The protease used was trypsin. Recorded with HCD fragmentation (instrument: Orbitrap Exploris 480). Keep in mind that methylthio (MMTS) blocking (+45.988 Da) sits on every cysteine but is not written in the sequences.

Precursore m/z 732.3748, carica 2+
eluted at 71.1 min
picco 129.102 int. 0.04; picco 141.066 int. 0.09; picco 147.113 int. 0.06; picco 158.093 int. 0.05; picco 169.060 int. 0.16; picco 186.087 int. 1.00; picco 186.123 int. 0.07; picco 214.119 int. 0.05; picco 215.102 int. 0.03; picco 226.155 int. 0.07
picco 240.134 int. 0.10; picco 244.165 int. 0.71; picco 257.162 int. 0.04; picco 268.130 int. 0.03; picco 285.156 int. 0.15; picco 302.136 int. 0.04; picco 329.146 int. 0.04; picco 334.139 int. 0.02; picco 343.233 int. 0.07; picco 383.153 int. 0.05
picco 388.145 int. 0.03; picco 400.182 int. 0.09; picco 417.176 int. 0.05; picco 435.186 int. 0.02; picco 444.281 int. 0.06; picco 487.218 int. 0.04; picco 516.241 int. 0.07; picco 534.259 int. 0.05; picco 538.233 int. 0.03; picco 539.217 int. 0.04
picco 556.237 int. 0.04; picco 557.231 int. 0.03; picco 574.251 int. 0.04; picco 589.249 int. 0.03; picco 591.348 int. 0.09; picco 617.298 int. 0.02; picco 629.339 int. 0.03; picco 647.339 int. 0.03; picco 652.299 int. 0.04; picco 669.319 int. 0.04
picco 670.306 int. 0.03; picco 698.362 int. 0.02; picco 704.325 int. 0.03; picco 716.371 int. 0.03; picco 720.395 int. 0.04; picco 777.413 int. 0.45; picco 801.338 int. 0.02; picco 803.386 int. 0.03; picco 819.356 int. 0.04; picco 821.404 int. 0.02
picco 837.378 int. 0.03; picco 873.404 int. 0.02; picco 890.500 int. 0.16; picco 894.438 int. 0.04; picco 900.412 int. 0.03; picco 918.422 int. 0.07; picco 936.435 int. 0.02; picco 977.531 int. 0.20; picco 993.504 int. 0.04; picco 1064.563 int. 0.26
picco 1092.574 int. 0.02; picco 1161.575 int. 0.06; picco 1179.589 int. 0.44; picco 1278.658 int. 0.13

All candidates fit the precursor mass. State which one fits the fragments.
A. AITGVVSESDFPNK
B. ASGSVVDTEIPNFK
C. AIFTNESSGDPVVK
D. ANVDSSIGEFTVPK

D. Tally of matched b and y ions: 1 for A, 1 for B, 1 for C and 17 for D.

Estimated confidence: 99%
Assigned peaks: 147.11: y1 | 244.17: y2 | 343.23: y3 | 444.28: y4 | 591.35: y5 | 720.40: y6 | 777.41: y7 | 890.50: y8 | 977.53: y9 | 1064.56: y10 | 1179.59: y11 | 1278.66: y12 | 186.09: b2 | 285.16: b3 | 400.18: b4 | 487.22: b5 | 574.25: b6 | 129.10: y1-H2O | 226.16: y2-H2O | 1161.58: y11-H2O | 169.06: b2-NH3 | 268.13: b3-NH3 | 383.15: b4-NH3 | 556.24: b6-H2O | 669.32: b7-H2O | 670.31: b7-NH3 | 158.09: a2 | 257.16: a3 | 186.12: internal NV-CO | 214.12: internal NV | 215.10: internal VD | 302.14: internal VDS | 329.15: internal NVD | 334.14: internal GEF | 435.19: internal GEFT